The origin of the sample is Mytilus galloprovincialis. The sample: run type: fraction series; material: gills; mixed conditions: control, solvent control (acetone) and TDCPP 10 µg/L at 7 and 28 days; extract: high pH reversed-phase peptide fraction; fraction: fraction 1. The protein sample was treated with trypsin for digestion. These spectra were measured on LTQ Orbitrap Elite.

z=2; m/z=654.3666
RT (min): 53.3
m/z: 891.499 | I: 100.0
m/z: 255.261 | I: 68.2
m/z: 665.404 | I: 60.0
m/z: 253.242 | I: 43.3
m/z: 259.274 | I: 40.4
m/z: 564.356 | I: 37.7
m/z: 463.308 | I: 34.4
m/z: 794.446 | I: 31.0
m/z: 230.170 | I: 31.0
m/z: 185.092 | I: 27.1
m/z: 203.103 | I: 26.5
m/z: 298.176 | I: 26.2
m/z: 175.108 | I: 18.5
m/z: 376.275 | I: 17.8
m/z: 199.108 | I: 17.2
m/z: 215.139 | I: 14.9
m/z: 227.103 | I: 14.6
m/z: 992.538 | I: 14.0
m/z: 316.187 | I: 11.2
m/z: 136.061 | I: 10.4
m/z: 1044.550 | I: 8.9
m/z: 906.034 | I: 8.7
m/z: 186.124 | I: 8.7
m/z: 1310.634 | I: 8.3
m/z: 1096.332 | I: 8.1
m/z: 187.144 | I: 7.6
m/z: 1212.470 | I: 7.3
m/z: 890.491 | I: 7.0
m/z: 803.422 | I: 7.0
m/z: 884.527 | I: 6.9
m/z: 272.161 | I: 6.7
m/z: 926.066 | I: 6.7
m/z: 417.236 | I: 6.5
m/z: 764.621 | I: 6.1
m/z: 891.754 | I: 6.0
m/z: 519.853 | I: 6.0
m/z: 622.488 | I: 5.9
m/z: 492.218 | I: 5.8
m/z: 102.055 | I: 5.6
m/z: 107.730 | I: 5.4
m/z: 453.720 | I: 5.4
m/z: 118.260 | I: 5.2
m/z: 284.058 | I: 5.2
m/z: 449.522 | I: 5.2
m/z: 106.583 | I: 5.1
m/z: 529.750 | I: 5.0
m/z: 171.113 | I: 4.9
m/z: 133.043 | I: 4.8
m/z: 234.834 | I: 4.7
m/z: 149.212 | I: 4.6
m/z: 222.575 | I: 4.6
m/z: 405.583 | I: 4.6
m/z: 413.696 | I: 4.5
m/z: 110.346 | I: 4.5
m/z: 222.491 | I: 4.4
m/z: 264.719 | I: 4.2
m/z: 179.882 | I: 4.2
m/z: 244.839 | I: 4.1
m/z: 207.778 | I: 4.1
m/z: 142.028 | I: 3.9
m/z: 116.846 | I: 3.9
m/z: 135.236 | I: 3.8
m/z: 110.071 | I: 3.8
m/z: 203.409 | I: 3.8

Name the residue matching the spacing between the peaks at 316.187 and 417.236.
gap=101.049; residue=threonine (T); residue mass=101.048

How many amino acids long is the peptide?
Peptide length = 10 residues.

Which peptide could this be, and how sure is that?
TTITPETTSK[TMT6plex]
How sure: near certain, 99%
Lower-ranked matches: none

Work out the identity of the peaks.
- 102.055: Imm-E
- 171.113: TP-CO internal
- 175.108: a2
- 185.092: b2-H2O
- 187.144: TI-CO internal
- 199.108: TP internal
- 203.103: b2
- 215.139: TI internal
- 227.103: PE internal
- 230.170: whole tag
- 298.176: b3-H2O
- 316.187: b3
- 376.275: y1
- 417.236: b4
- 463.308: y2
- 564.356: y3
- 665.404: y4
- 794.446: y5
- 891.499: y6
- 992.538: y7

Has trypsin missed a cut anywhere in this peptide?
Zero missed sites.